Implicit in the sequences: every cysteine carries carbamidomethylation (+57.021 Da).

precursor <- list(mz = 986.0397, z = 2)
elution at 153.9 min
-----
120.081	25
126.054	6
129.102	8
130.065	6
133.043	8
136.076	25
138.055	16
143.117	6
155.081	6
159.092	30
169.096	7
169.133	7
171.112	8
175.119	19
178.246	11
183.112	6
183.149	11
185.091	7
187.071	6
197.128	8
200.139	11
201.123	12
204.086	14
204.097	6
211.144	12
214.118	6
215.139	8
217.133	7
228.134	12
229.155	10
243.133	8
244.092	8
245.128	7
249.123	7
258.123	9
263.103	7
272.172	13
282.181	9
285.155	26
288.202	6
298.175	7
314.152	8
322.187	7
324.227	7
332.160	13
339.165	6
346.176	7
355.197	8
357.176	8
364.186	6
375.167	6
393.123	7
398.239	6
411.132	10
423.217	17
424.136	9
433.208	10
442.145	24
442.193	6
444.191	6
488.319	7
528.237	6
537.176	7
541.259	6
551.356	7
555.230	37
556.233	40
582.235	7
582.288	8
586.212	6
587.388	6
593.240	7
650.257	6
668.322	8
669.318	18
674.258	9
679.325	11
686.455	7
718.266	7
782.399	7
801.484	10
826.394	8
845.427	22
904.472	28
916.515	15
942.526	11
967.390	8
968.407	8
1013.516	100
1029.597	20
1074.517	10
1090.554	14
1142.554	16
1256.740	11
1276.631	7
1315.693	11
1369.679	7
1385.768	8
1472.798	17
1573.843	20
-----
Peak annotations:
* 175.12 = y1 +R
* 288.20 = y2 +I
* 488.32 = y4 +SL
* 587.39 = y5 +V
* 686.46 = y6 +V
* 801.48 = y7 +D
* 916.52 = y8 +D
* 1029.60 = y9 +I
* 1385.77 = y12 +ENL
* 1472.80 = y13 +S
* 1573.84 = y14 +T
* 171.11 = b2 +AV
* 285.16 = b3 +N
* 398.24 = b4 +I
* 143.12 = a2
ID: AVNITSENLIDDVVSLIR
Conf.: very high, 99%
Modifications: none | Formula: C85H147N23O30 | Share of listed intensity explained: 16% | Backbone bonds with an ion: 13 of 17 | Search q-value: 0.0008
Probably mixed in: FTPSEQVEGVVVTLVNLEPAPGFSANPR (3+), giving b2 249.12, y2 272.17, b3 346.18, b4 433.21, y8 845.43, y10 1013.52, b10 1074.52, y11 1142.55, y13 1369.68

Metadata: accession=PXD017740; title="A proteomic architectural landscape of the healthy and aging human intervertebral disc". The sample comes from Homo sapiens. Sample conditions: material: intervertebral disc; extract: 4M guanidine hydrochloride extract, tryptic peptides; fraction: high pH reversed-phase fraction 2. The proteins underwent trypsin digestion. Data were collected with HCD fragmentation on Orbitrap Fusion Lumos.